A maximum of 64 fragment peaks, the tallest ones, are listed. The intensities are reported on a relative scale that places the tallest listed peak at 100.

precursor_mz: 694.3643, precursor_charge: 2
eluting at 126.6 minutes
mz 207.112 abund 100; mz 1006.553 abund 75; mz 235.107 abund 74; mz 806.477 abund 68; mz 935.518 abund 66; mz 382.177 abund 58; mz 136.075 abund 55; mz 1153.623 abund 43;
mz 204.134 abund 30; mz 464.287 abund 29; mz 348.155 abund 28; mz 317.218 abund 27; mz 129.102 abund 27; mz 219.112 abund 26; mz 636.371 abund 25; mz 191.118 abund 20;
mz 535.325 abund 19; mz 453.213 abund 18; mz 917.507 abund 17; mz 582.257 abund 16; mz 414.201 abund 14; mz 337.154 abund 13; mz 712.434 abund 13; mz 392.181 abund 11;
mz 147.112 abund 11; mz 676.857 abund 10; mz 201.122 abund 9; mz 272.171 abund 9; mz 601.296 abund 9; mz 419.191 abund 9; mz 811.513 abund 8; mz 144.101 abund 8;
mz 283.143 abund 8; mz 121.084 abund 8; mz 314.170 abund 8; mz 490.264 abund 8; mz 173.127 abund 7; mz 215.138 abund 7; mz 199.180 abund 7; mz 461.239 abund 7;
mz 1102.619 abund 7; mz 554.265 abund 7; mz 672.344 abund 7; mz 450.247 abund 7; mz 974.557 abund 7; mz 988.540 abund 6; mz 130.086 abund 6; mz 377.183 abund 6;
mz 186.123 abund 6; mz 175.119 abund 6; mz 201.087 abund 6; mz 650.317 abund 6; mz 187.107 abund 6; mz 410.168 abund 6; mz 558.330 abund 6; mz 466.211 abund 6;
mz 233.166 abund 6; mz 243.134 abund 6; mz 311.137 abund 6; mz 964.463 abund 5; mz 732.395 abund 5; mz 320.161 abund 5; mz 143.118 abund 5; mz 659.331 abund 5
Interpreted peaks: y1 = 147.112 | y2 = 204.134 | y3 = 317.218 | y4 = 464.287 | y5 = 535.325 | y6 = 636.371 | y8 = 806.477 | y9 = 935.518 | y10 = 1006.553 | y11 = 1153.623 | b2 = 235.107 | b3 = 382.177 | b4 = 453.213 | b5 = 582.257 | y1-H2O = 129.102 | y1-NH3 = 130.086 | y2-H2O = 186.123 | y2-NH3 = 187.107 | y9-H2O = 917.507 | y10-H2O = 988.540 | a2 = 207.112 | internal-FA-CO = 191.118 | internal-AE = 201.087 | internal-EL-CO = 215.138 | internal-FA = 219.112 | internal-EL = 243.134 | internal-YF-CO = 283.143 | internal-YF = 311.137 | internal-AEL = 314.170 | internal-TAF = 320.161 | internal-FAE = 348.155 | internal-GTAF = 377.183 | internal-FAEL = 461.239 | immonium Y = 136.075
Peptide call: AYFAELGTAFLGK
Conf.: very high
Calculated monoisotopic mass: 1386.7184 Da
Backbone bonds with an ion: 10 of 12
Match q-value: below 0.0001
Source protein: 23S rRNA (Uracil-5-)-methyltransferase RumA (rumA, C0CZF7)
Residues: 178-190

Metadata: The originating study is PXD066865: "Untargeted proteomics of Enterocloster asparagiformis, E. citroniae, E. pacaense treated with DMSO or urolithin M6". Recorded for this sample: material: cell lysate; treatment: vehicle (DMSO); time: 4 h. Protease: trypsin. Instrument: Orbitrap Fusion.